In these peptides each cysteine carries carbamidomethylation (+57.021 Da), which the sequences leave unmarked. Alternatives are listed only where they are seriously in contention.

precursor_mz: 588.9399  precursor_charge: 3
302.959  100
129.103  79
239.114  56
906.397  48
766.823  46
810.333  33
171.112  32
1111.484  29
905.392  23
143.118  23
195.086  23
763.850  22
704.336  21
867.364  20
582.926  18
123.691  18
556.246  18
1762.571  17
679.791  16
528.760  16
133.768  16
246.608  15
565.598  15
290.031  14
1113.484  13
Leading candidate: THTGEKPFTCEICGK, 60% or another sequence or form, 40%
Peak identities:
302.959  100 [?]
129.103  79 [y1-H2O]
239.114  56 [b2]
906.397  48 [?]
766.823  46 [?]
810.333  33 [?]
171.112  32 [?]
1111.484  29 [y9]
905.392  23 [?]
143.118  23 [?]
195.086  23 [?]
763.850  22 [y13++]
704.336  21 [?]
867.364  20 [y7]
582.926  18 [?]
123.691  18 [?]
556.246  18 [y9++]
1762.571  17 [?]
679.791  16 [?]
528.760  16 [?]
133.768  16 [?]
246.608  15 [?]
565.598  15 [?]
290.031  14 [?]
1113.484  13 [?]

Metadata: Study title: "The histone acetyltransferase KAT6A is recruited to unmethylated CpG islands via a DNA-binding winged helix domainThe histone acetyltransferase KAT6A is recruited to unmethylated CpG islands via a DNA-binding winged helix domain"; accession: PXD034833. Source species: Homo sapiens. Conditions of this sample: strain: HEK293; material: cells; extract: FLAG immunoprecipitation. The peptides result from digestion with trypsin. Which instrument and fragmentation? Q Exactive HF and HCD.